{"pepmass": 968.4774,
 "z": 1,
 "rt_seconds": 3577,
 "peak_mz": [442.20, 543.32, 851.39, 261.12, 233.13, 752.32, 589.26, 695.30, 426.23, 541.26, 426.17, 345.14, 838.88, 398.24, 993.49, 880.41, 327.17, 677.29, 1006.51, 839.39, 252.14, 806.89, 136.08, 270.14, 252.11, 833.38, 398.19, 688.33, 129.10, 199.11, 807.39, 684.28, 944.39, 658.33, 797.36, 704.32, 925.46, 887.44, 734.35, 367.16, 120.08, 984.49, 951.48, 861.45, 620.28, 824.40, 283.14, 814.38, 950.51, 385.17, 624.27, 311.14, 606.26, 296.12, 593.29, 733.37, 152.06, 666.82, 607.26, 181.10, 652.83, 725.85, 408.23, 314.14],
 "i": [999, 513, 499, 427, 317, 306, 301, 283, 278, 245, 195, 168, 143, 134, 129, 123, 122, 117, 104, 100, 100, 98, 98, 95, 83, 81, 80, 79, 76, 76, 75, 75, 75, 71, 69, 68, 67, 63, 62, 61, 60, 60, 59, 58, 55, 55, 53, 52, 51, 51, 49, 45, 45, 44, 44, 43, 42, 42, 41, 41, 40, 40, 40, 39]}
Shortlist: {"FYDPTAGVV": "99%"}
Chemical formula: C46H65N9O14
Calculated mass: 967.4651 Da
Precursor error: +5.2 ppm
Share of listed intensity explained: 38%
Backbone bonds with an ion: 6 of 8
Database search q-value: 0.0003
Protein match: Mitochondrial potassium channel ATP-binding subunit (ABCB8, Q9NUT2)
Residues: 523-531
Taxon: Homo sapiens
Measured neutral mass: 967.470 Da
Assignments:
m/z 543.32: y6
m/z 851.39: b8
m/z 752.32: b7
m/z 695.30: b6
m/z 426.23: PTAGV internal
m/z 426.17: b3
m/z 327.17: PTAG internal
m/z 677.29: b6-H2O
m/z 252.14: PTA-H2O internal
m/z 136.08: imm Y
m/z 270.14: PTA internal
m/z 833.38: b8-H2O
m/z 658.33: y7
m/z 120.08: imm F
m/z 283.14: a2
m/z 385.17: DPTA internal
m/z 624.27: b5
m/z 311.14: b2
m/z 606.26: b5-H2O
m/z 296.12: DPT-H2O internal
m/z 314.14: DPT internal

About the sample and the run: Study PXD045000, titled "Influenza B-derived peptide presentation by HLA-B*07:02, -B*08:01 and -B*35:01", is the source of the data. Sample: Homo sapiens. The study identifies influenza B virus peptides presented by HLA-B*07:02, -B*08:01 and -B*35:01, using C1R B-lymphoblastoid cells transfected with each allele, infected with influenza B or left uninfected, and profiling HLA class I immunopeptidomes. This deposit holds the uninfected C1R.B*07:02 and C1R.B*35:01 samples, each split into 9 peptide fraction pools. The analysis was done without digesting the sample with a protease. Tandem mass spectra were obtained on Q Exactive.